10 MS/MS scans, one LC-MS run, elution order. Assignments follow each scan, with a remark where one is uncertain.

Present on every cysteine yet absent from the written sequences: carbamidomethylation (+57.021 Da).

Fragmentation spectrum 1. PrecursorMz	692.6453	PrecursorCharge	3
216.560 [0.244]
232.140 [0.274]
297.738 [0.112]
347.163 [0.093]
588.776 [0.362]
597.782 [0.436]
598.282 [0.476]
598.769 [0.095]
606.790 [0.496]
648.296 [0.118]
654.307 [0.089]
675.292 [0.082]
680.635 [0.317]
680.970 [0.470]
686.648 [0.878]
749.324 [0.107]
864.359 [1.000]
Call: unknown

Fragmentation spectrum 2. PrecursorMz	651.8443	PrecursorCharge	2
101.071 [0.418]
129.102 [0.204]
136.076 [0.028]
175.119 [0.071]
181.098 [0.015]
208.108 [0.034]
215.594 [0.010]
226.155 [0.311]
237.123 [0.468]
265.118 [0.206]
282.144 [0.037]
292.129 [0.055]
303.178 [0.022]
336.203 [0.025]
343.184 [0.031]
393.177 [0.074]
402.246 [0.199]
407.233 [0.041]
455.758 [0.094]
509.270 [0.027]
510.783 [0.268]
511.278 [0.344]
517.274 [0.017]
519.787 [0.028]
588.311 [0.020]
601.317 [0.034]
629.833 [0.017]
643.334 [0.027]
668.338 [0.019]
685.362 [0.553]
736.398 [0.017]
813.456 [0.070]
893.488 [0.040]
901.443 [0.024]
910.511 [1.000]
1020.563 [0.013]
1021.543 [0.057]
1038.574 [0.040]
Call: TYQHRGGRTAR
Confidence: 65%
Could also be: another sequence or form (35%)
Marked peaks:
101.071 [0.418] "immonium Q"
129.102 [0.204] "n/a"
136.076 [0.028] "immonium Y"
175.119 [0.071] "y1"
181.098 [0.015] "n/a"
208.108 [0.034] "n/a"
215.594 [0.010] "n/a"
226.155 [0.311] "n/a"
237.123 [0.468] "a2"
265.118 [0.206] "b2"
282.144 [0.037] "n/a"
292.129 [0.055] "YQ internal"
303.178 [0.022] "n/a"
336.203 [0.025] "n/a"
343.184 [0.031] "n/a"
393.177 [0.074] "b3"
402.246 [0.199] "n/a"
407.233 [0.041] "n/a"
455.758 [0.094] "y8^2"
509.270 [0.027] "n/a"
510.783 [0.268] "y9-H2O^2"
511.278 [0.344] "y9-NH3^2"
517.274 [0.017] "n/a"
519.787 [0.028] "y9^2"
588.311 [0.020] "n/a"
601.317 [0.034] "y10^2"
629.833 [0.017] "n/a"
643.334 [0.027] "precursor-NH3^2"
668.338 [0.019] "n/a"
685.362 [0.553] "n/a"
736.398 [0.017] "n/a"
813.456 [0.070] "n/a"
893.488 [0.040] "y8-NH3"
901.443 [0.024] "n/a"
910.511 [1.000] "y8"
1020.563 [0.013] "y9-H2O"
1021.543 [0.057] "y9-NH3"
1038.574 [0.040] "y9"

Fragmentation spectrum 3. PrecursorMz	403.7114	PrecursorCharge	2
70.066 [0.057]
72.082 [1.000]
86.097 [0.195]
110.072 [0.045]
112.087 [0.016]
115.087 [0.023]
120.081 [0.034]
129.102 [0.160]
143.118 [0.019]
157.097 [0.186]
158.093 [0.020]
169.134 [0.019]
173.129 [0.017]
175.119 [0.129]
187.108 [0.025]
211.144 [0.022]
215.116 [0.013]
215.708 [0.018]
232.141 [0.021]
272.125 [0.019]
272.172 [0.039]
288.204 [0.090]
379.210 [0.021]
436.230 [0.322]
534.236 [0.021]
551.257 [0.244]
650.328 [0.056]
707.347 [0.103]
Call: GVVM(ox)SAAR
Confidence: 25%
Could also be: another sequence or form (75%)
Marked peaks:
70.066 [0.057] "n/a"
72.082 [1.000] "immonium V"
86.097 [0.195] "n/a"
110.072 [0.045] "n/a"
112.087 [0.016] "immonium R-NH3"
115.087 [0.023] "n/a"
120.081 [0.034] "n/a"
129.102 [0.160] "a2"
143.118 [0.019] "n/a"
157.097 [0.186] "b2"
158.093 [0.020] "y1-NH3"
169.134 [0.019] "n/a"
173.129 [0.017] "n/a"
175.119 [0.129] "y1"
187.108 [0.025] "n/a"
211.144 [0.022] "n/a"
215.116 [0.013] "n/a"
215.708 [0.018] "n/a"
232.141 [0.021] "n/a"
272.125 [0.019] "n/a"
272.172 [0.039] "n/a"
288.204 [0.090] "n/a"
379.210 [0.021] "n/a"
436.230 [0.322] "n/a"
534.236 [0.021] "y5-NH3"
551.257 [0.244] "y5"
650.328 [0.056] "y6"
707.347 [0.103] "n/a"

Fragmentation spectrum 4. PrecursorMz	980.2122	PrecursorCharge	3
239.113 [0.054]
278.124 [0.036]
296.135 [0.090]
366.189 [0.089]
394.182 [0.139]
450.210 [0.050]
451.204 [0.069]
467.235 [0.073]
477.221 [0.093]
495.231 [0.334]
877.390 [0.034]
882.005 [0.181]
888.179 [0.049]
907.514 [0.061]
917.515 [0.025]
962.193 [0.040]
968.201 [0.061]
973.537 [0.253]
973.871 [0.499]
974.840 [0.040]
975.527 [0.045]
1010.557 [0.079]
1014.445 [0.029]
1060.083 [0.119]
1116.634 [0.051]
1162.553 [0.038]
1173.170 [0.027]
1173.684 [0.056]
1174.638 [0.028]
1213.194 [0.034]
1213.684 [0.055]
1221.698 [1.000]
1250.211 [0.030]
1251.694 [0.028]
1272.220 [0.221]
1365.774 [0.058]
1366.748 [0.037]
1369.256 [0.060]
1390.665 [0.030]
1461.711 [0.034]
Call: unknown

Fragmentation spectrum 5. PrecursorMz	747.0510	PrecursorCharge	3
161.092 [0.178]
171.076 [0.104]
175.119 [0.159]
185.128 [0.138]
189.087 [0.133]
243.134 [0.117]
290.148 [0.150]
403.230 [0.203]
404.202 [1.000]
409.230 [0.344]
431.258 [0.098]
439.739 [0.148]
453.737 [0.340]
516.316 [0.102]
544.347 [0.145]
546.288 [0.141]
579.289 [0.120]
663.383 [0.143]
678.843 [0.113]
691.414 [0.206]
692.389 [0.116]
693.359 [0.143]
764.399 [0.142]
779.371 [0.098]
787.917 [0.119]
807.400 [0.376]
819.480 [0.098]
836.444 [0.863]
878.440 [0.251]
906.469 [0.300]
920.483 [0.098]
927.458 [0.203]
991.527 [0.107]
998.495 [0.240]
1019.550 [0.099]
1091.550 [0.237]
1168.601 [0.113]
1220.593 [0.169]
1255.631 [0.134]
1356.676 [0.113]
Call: no reliable match
Seems to contain ions of: TSTSDDYLTSGIAYAFHPHR/3 at m/z 747.02, with 175.119 (y1), 189.087 (b2), 409.230 (y3), 546.288 (y4), 693.359 (y5), 764.399 (y6), 927.458 (y7), 998.495 (y8), 1168.601 (y10), 1255.631 (y11), 1356.676 (y12)

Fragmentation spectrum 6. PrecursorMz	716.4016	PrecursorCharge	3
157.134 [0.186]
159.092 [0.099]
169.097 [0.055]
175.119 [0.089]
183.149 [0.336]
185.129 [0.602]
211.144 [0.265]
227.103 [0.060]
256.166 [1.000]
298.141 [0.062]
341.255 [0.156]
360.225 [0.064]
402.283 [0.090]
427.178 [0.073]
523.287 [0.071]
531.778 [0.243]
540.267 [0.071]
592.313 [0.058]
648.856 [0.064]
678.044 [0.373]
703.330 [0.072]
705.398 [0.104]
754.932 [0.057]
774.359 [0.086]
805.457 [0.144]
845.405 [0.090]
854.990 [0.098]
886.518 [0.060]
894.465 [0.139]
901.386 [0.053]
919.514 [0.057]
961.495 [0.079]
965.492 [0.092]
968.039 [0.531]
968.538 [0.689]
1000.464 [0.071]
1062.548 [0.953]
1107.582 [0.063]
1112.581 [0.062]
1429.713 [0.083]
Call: no peptide assigned

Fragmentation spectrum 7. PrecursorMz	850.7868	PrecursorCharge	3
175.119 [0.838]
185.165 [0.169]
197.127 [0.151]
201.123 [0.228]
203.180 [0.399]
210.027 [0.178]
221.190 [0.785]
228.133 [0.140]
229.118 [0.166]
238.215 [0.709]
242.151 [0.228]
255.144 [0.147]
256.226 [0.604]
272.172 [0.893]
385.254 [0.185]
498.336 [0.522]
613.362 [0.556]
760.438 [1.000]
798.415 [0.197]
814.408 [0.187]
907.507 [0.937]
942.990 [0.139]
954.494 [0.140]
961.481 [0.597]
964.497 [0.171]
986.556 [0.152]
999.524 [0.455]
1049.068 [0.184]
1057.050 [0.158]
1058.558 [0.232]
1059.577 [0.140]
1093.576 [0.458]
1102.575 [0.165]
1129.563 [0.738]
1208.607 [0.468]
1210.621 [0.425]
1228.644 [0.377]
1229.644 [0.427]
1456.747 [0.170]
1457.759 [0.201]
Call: unknown

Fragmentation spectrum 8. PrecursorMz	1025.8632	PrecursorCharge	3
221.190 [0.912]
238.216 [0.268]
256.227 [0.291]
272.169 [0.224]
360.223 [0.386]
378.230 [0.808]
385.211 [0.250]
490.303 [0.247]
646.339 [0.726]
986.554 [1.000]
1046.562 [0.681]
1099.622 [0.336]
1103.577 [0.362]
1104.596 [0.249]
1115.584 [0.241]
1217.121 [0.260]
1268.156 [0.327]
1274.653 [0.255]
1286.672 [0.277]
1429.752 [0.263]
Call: no reliable match

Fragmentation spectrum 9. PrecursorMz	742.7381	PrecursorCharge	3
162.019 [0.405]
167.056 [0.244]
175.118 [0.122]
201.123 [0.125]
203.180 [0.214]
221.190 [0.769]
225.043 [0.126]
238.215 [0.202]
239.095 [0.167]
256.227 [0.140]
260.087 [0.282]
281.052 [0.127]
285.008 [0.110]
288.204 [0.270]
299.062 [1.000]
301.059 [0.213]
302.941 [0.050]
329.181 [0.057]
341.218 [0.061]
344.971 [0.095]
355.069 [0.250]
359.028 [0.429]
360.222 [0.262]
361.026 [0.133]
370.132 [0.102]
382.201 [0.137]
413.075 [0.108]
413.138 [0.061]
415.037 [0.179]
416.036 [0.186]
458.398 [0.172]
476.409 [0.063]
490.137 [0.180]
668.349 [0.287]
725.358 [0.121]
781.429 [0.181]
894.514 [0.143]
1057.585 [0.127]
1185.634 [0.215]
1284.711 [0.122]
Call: no confident match

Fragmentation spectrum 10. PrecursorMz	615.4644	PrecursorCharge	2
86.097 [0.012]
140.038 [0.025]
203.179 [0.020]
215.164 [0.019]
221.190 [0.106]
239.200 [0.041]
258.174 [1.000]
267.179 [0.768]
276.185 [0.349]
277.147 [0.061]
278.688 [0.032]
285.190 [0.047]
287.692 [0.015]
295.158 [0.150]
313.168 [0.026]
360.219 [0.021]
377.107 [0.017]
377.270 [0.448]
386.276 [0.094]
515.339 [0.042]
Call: no reliable match

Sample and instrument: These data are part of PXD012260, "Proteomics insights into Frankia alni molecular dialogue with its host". The sample derives from Frankia alni ACN14a. Experimental condition: strain: ACN14a. Protease: trypsin. Data were collected on Q Exactive.